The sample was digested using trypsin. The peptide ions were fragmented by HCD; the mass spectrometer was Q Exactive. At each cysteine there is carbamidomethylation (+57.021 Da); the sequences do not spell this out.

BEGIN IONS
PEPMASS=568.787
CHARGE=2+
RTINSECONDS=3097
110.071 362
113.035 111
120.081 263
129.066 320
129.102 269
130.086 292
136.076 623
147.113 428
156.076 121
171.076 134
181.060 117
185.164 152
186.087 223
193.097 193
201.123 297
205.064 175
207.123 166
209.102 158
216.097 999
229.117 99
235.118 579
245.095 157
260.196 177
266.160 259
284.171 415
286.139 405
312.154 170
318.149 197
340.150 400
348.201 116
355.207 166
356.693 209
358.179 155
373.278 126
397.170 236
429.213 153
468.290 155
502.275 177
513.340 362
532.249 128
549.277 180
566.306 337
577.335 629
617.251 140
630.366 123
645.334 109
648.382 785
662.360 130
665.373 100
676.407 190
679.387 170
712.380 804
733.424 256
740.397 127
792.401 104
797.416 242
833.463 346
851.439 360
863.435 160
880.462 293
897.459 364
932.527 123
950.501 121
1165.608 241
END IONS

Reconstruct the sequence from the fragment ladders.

Precursor m/z = 568.787, charge = 2+, neutral mass = 1135.559 Da.

y ions read from the C-terminal end; the starting point is water plus a proton (19.018):
y1 147.113: +128.095 = K
y2 260.196: +113.083 = L/I
y3 373.278: +113.082 = L/I
y5 577.335: +204.057 = a gap that may be G + M(+15.99) (this step gives no order)
y6 740.397: +163.062 = Y
y7 797.416: +57.019 = G
Difference between MH+ and the last y ion: 339.15 = a gap of unknown composition

Here is the b series, read from the N-terminus and starting from a proton (1.007):
b? 340.150: +339.143 = a gap of unknown composition
b? 397.170: +57.020 = G
b? 617.251: +220.081 = a gap that may be G + Y (this step gives no order)

From b 617.251, y 577.335 and the neutral mass: 57.01 = G
From b 617.251, y 373.278 and the neutral mass: 147.05 = M(+15.99)

Result: <339.143>GYGM[Oxidation]LLK, incomplete where a mass is shown. Read L as L or I.

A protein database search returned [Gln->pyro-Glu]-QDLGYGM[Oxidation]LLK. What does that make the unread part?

339.143: [Gln->pyro-Glu]-QDL, 339.143 by calculation
Total: 1135.558 Da calculated, 1135.559 Da from the precursor.

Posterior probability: 0.99
Ion assignments:
129.102: y1-H2O
130.086: y1-NH3
136.076: immonium Y
147.113: y1
260.196: y2
286.139: internal-DLG
312.154: a3
318.149: internal-GM[Oxidation]L
340.150: b3
373.278: y3
397.170: b4
513.340: y5-CH4SO
577.335: y5
617.251: b6
733.424: y7-CH4SO
740.397: y6
797.416: y7